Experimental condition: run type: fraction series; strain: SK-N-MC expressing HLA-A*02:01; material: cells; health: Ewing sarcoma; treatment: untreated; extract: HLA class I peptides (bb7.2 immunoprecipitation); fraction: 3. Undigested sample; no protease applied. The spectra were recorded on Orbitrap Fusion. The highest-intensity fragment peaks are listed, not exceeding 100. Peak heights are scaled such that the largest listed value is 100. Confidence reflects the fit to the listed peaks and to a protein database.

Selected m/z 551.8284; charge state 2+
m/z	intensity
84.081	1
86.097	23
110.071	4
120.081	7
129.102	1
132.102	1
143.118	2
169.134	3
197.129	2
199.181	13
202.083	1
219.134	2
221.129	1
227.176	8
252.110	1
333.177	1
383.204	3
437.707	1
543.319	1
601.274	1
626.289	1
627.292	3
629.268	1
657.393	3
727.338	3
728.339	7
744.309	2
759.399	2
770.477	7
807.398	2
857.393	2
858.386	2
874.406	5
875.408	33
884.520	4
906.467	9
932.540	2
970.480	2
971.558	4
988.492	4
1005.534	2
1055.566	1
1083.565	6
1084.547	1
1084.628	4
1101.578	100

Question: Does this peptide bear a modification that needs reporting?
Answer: Nope.

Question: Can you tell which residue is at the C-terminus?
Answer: Leucine or isoleucine (L/I)

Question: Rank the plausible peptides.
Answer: GLGKSTLINSL, probability 99%

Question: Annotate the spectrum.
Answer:
ion	m/z
immonium K-NH3	84.081
immonium L/I	86.097
y1	132.102
a2	143.118
y2	219.134
y3	333.177
b7	657.393
b8	770.477
b9	884.520
y9	932.540
b10	971.558
Likely also present: LLFTDQHNI, 2+, precursor 550.79. Ions: b2 227.176, y3 383.204, y5 626.289, y6 727.338, y7 874.406